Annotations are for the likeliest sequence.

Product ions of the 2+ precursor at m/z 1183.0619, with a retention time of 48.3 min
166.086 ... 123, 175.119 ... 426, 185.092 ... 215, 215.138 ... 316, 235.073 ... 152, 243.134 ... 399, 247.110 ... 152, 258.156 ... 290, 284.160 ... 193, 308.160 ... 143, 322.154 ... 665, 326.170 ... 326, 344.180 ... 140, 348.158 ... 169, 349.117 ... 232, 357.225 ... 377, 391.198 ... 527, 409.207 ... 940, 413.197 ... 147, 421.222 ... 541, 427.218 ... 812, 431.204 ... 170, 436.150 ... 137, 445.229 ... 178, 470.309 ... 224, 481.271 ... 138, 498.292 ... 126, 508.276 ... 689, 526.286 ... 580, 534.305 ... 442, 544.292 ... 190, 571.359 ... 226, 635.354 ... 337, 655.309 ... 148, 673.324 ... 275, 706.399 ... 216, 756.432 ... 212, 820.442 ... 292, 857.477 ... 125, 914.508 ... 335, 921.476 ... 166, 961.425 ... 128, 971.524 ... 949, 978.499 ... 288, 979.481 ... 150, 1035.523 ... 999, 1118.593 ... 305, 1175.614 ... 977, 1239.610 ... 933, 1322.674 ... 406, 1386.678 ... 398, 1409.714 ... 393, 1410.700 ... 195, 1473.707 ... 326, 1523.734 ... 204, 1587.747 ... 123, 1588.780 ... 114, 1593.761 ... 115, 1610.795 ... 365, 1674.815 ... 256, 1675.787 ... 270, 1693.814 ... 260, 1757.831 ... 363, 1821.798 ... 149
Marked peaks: [(175.119, "y1"), (215.138, "a2"), (235.073, "internal M[Oxidation]S"), (243.134, "b2"), (247.110, "internal VM[Oxidation]"), (258.156, "y2-CH4SO"), (322.154, "y2"), (326.170, "b3-H2O"), (344.180, "b3"), (348.158, "internal TVM[Oxidation]"), (349.117, "internal M[Oxidation]SN"), (357.225, "y3-CH4SO"), (421.222, "y3"), (427.218, "b4-H2O"), (436.150, "internal M[Oxidation]SNS"), (445.229, "b4"), (470.309, "y4-CH4SO"), (526.286, "b5-H2O"), (534.305, "y4"), (544.292, "b5"), (635.354, "y5"), (673.324, "b6-H2O"), (706.399, "y6"), (756.432, "y7-CH4SO"), (820.442, "y7"), (857.477, "y8-CH4SO"), (914.508, "y9-CH4SO"), (921.476, "y8"), (961.425, "b9-H2O"), (971.524, "y10-CH4SO"), (978.499, "y9"), (1035.523, "y10"), (1118.593, "y11-CH4SO"), (1175.614, "y12-CH4SO"), (1239.610, "y12"), (1322.674, "y13-CH4SO"), (1386.678, "y13"), (1409.714, "y14-CH4SO"), (1473.707, "y14"), (1587.747, "y15"), (1610.795, "y16-CH4SO"), (1757.831, "y17-CH4SO"), (1821.798, "y17")]
Match: ELTTVM[Oxidation]SNSFGFGGTNATLVM[Oxidation]R (99%)
Modifications: oxidation on M6 and oxidation on M21
Molecular formula: C100H161N27O35S2
Precursor error: +0.1 ppm
Share of listed intensity explained: 75%
Bonds covered: 18 of 21
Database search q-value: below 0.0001
Observed mass: 2364.109 Da

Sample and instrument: Proteins were subjected to digestion with trypsin. The mass spectrometer used was Q Exactive, with HCD as the fragmentation method.